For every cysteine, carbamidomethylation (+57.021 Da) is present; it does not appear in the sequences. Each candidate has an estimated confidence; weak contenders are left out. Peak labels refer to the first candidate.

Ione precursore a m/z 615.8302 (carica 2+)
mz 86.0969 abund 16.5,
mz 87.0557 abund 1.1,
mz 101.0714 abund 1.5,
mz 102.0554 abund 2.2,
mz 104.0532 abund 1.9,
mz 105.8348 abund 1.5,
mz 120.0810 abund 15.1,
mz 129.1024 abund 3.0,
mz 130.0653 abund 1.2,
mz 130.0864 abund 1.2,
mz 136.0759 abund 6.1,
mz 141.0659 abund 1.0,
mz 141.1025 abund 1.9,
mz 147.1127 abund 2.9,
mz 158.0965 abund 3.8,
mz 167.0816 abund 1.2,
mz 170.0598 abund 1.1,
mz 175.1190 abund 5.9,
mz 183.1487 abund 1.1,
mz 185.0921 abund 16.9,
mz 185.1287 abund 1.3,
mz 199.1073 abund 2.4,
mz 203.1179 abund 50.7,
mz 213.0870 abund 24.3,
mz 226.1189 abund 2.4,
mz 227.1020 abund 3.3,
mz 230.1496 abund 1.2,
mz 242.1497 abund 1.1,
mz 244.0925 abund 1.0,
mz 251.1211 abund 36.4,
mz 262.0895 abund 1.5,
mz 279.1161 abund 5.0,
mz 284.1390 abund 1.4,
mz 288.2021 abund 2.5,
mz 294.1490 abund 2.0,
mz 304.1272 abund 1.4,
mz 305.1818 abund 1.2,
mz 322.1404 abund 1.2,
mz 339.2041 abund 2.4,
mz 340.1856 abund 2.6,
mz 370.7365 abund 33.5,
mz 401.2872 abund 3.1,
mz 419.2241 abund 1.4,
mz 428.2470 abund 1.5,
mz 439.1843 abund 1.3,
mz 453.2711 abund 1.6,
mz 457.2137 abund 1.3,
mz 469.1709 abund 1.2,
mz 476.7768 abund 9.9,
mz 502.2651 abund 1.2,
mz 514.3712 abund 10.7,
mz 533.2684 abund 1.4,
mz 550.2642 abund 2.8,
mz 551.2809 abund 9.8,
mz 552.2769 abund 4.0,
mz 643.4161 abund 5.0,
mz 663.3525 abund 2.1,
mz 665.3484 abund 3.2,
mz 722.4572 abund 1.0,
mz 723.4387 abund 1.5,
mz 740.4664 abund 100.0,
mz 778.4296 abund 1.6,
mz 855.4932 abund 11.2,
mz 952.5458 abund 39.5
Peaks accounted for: 175.12 (y(1) +R); 288.20 (y(2) +I); 401.29 (y(3) +L); 514.37 (y(4) +L); 643.42 (y(5) +E); 740.47 (y(6) +P); 370.74 (y(6)²⁺); 855.49 (y(7) +D); 428.25 (y(7)²⁺); 952.55 (y(8) +P); 476.78 (y(8)²⁺); 279.12 (b(2) +FM); 722.46 (y(6)-H2O); 723.44 (y(6)-NH3); 251.12 (a(2)); 185.09 (int PD-CO); 199.11 (int PE-CO); 213.09 (int PD); 227.10 (int PE); 340.19 (int PEL); 439.18 (int PDPE); 453.27 (int PELL); 665.35 (int PDPELL); 86.10 (imm. L/I); 102.06 (imm. E); 104.05 (imm. M); 120.08 (imm. F)
Leading candidate: FMPDPELLIR
Conf.: 99%
Close rivals: nothing close
Modified residues: none
Monoisotopic mass: 1229.6478 Da
Matched intensity: 74%
Bonds covered: 8 of 9
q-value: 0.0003
Protein: Isoprenyl transferase (uppS, D8DZS1)
Organism: Segatella baroniae
Neutral mass: 1229.646 Da
Residues the ladder does not order: F1-M2
Probably co-isolated: IPQLYYGTEILMNGTK (3+, m/z 614.32): 147.11 (y(1)); 305.18 (y(3)); 339.20 (b(3)); 419.22 (y(4)); 550.26 (y(5)); 663.35 (y(6))

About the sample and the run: The sample was taken from Segatella baroniae B14. Conditions of this sample: strain: B14; material: cells; medium: M2-B. Proteolysis was carried out with trypsin. Data were collected with HCD fragmentation on Q Exactive HF.